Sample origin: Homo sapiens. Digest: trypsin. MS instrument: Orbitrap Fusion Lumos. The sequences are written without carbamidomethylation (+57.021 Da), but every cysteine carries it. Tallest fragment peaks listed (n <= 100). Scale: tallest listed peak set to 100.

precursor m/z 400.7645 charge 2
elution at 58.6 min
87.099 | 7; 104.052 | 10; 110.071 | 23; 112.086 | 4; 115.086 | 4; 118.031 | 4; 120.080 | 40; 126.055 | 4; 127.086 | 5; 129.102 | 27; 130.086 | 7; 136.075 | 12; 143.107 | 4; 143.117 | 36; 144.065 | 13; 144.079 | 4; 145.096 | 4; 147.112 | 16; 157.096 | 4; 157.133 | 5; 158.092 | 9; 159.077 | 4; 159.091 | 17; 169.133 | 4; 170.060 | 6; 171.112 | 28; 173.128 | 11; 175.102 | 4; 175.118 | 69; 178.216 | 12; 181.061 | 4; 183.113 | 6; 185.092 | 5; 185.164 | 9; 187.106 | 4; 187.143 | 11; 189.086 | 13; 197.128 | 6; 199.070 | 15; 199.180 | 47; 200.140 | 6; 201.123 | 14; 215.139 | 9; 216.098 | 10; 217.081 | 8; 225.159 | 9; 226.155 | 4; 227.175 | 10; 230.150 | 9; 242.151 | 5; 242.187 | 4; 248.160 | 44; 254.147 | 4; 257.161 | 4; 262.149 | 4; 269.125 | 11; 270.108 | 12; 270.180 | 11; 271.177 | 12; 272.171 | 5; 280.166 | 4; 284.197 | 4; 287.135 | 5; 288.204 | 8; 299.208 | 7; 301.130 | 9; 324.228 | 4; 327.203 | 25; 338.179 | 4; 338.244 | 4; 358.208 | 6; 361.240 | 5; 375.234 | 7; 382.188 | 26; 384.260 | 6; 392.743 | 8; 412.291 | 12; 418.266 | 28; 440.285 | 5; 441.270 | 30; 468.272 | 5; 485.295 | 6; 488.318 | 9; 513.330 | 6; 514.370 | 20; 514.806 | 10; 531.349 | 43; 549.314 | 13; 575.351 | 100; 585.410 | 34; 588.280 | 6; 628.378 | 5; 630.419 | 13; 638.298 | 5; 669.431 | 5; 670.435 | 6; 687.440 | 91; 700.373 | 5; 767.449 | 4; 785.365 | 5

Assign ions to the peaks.
129.102,y1-H2O
130.086,y1-NH3
143.117,a2
147.112,y1
171.112,b2
201.123,y4-NH3 2+
230.150,y2-H2O
242.187,a3
248.160,y2
270.180,b3
284.197,int LGI
327.203,int GVLG
361.240,y3
412.291,a5
418.266,y4
440.285,b5
531.349,y5
630.419,y6
669.431,y7-H2O
687.440,y7

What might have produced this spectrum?
IGVLGITK 0.99

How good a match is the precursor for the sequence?
The error is -2.9 ppm relative to the theoretical m/z of 400.7656.